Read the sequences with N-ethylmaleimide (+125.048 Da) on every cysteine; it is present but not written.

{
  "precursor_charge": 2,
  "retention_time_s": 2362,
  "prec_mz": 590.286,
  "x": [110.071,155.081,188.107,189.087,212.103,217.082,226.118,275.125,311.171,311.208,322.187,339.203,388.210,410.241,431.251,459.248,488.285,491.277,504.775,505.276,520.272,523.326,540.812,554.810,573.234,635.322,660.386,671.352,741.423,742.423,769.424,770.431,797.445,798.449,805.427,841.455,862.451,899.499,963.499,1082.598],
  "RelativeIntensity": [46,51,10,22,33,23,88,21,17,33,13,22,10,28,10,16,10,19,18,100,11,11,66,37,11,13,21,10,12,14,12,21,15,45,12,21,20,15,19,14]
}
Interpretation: SETGGLM(ox)EALR (90%)
Monoisotopic mass: 1178.5601 Da
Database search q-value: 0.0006
Neutral mass: 1178.557 Da
Order not shown by the fragments: S1-E2, G5-L6, E8-R11
Ions assigned: 798.449 y8-CH4SO, 217.082 b2, 189.087 a2, 862.451 y8, 963.499 y9, 899.499 y9-CH4SO, 635.322 y5, 805.427 y7, 488.285 y4

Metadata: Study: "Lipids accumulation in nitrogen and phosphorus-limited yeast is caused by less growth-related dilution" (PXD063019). The study's record names Yarrowia lipolytica and Rhodotorula toruloides. Conditions of this sample: strain: IFO0880; material: cells; method: label-free data-dependent acquisition, Orbitrap Fusion Lumos. Proteolysis was carried out with trypsin. The data were collected using HCD fragmentation.